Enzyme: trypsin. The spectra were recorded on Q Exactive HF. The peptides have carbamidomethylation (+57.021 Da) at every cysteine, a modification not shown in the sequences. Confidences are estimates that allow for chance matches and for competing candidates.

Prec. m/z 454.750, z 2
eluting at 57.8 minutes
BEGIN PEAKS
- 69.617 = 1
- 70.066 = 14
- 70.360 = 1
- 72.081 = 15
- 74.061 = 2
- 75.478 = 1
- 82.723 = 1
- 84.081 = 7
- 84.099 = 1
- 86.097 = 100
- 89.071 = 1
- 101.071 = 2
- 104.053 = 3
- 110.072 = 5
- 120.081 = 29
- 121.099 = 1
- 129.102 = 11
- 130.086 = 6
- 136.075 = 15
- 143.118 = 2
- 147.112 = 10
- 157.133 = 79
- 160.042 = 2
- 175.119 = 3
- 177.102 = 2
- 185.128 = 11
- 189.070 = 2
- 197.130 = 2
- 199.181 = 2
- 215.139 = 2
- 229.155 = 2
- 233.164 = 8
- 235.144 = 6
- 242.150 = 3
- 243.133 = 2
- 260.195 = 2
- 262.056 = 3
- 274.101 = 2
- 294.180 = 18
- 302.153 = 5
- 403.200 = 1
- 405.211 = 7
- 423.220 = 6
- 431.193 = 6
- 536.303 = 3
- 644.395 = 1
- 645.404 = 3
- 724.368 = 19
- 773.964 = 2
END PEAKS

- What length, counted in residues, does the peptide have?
  Its length is 8 residues.

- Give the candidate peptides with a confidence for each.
  * AIGMIEFK, almost certain

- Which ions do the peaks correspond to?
  147.112: y1, 294.180: y2, 423.220: y3, 536.303: y4, 724.368: y6, 185.128: b2, 242.150: b3, 129.102: y1-H2O, 130.086: y1-NH3, 405.211: y3-H2O, 157.133: a2, 189.070: int GM, 215.139: int IE-CO, 243.133: int IE, 302.153: int IGM, 431.193: int GMIE, 84.081: K-NH3 immonium, 86.097: L/I immonium, 104.053: M immonium, 120.081: F immonium

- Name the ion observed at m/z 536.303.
  The ion y4 accounts for m/z 536.303: the last 4 residues (IEFK), charge 1+.

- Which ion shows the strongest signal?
  At m/z 86.097 the ion is L/I immonium, which denotes the immonium ion of leucine or isoleucine.

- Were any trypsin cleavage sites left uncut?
  None were missed.